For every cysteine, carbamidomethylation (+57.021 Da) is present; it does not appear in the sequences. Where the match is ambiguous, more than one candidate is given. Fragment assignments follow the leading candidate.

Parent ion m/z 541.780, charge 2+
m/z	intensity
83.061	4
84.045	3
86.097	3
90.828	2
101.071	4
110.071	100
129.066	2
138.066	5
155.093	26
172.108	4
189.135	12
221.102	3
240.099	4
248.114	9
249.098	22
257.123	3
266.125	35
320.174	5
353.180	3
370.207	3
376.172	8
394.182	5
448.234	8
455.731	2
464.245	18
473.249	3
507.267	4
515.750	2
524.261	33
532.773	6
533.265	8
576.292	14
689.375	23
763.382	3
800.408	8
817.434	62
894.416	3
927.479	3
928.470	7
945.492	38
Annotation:
- 84.045: imm Q-17
- 86.097: imm L/I
- 101.071: imm Q
- 110.071: imm H
- 172.108: y(1)-17
- 189.135: y(1)
- 248.114: b(2)-18
- 249.098: b(2)-17
- 257.123: int(QQ)
- 266.125: b(2)
- 320.174: y(2)
- 370.207: int(QQL)
- 376.172: b(3)-18
- 394.182: b(3)
- 448.234: y(3)
- 473.249: y(7)^2
- 507.267: b(4)
- 532.773: precursor-18^2
- 533.265: precursor-17^2
- 576.292: y(4)
- 689.375: y(5)
- 763.382: b(6)
- 800.408: y(6)-17
- 817.434: y(6)
- 894.416: b(7)
- 928.470: y(7)-17
- 945.492: y(7)
Best candidate: HQQLQQMR(me) - 0.99
Mods: methylation on R8
Share of listed intensity explained: 79%
Cleavages seen: 7 of 7
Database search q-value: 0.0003
Protein match: E3 ubiquitin-protein ligase TRIM33 (TRIM33, Q9UPN9)
Position in protein: 528-535
Observed mass: 1081.545 Da
Residues whose order the peaks leave open: none

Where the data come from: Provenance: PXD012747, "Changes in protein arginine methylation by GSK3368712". The sample analysed here came from Homo sapiens. Digestion: trypsin. The spectra were recorded with HCD fragmentation.